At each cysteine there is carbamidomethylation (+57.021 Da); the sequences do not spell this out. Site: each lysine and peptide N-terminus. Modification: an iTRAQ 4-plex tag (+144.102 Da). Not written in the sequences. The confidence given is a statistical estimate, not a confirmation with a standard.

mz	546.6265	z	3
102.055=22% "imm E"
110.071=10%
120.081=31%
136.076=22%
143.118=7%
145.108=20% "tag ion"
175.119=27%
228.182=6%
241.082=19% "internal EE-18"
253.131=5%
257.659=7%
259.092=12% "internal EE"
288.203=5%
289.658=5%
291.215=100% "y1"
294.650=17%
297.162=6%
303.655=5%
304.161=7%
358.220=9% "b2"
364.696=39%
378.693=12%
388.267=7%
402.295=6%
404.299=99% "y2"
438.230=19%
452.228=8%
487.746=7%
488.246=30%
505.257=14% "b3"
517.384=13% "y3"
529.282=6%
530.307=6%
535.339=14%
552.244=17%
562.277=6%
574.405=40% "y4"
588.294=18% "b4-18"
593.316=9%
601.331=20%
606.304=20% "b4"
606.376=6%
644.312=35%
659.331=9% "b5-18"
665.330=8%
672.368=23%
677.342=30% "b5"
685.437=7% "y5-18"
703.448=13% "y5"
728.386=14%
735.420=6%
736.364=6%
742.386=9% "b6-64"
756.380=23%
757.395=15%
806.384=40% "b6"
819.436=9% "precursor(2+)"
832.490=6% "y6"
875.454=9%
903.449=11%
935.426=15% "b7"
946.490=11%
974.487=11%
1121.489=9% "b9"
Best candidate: VNM[Oxidation]TAEEEGLLK
Estimated probability: 0.99
Mods: oxidation on M3; Chemical formula: C64[13C]6H120N16[15N]2O24S; Explained intensity: 49%; Bonds covered: 10 of 11; Protein match: L-lactate dehydrogenase C chain (Ldhc, P00342); Location: 306-317; Organism: Mus musculus; Measured neutral mass: 1636.858 Da; Order taken from the database: V1-N2

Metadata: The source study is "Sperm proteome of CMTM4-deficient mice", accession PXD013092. The analysed material came from Mus musculus. Recorded for this sample: material: sperm; itraq mix: Cmtm4 knockout and wild type. The digestion used trypsin. Acquired on Q Exactive.